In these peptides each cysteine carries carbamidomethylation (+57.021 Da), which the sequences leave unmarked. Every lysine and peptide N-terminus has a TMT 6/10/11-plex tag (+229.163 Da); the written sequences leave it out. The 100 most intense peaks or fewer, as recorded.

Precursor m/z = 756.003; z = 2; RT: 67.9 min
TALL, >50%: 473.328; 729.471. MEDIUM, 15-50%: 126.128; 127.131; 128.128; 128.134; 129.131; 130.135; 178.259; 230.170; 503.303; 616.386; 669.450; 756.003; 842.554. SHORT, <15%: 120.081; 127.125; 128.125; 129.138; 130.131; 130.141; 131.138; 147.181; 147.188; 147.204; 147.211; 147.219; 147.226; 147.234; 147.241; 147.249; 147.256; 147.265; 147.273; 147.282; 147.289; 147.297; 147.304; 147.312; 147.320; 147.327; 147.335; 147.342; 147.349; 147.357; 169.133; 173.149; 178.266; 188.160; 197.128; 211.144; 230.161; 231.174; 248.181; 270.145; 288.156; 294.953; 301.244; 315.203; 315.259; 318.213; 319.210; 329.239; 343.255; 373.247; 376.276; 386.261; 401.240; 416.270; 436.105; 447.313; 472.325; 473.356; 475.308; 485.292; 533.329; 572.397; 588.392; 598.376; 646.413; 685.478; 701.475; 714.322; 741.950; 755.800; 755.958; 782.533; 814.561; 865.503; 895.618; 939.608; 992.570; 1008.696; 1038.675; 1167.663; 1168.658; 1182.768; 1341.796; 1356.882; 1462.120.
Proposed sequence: VSSLLLPVPK
Probability correct: 99%
Elemental formula: C66[13C]8H129N13[15N]2O17
Monoisotopic mass: 1509.9900 Da
Explained intensity: 78%
Backbone bonds with an ion: 9 of 9
Measured neutral mass: 1509.991 Da
Fragment matches: y1 = 376.276; y2 = 473.328; y3 = 572.397; y4 = 669.450; y5 = 782.533; y6 = 895.618; y7 = 1008.696; y9 = 1182.768; b1 = 329.239; b2 = 416.270; b3 = 503.303; b4 = 616.386; b5 = 729.471; b6 = 842.554; b7 = 939.608; b8 = 1038.675; b3-H2O = 485.292; b4-H2O = 598.376; a1 = 301.244; a3 = 475.308; a4 = 588.392; a5 = 701.475; a6 = 814.561; precursor++ = 756.003; int. PV-CO = 169.133; int. PV = 197.128; int. LP = 211.144; int. SSL-H2O = 270.145; int. SSL = 288.156; int. SSLL = 401.240; tag ion = 230.170; reporter ion = 126.128; reporter ion = 127.125; reporter ion = 127.131; reporter ion = 128.125; reporter ion = 128.128; reporter ion = 128.134; reporter ion = 129.131; reporter ion = 129.138; reporter ion = 130.131; reporter ion = 130.135; reporter ion = 130.141; reporter ion = 131.138; tag ion 13C = 231.174

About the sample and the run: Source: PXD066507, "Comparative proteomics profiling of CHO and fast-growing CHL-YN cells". Sample origin: Cricetulus griseus. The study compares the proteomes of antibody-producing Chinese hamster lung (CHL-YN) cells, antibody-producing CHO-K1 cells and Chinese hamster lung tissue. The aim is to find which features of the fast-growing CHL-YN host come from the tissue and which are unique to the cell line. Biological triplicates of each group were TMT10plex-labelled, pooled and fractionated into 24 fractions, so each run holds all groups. Sample conditions: tmt channels: CHO-K1-IgG cells, CHL-YN-IgG cells, lung tissue (triplicates); fraction: 23. Enzymatic digestion was performed using trypsin. The spectra come from Orbitrap Fusion Lumos, and fragmentation was by HCD.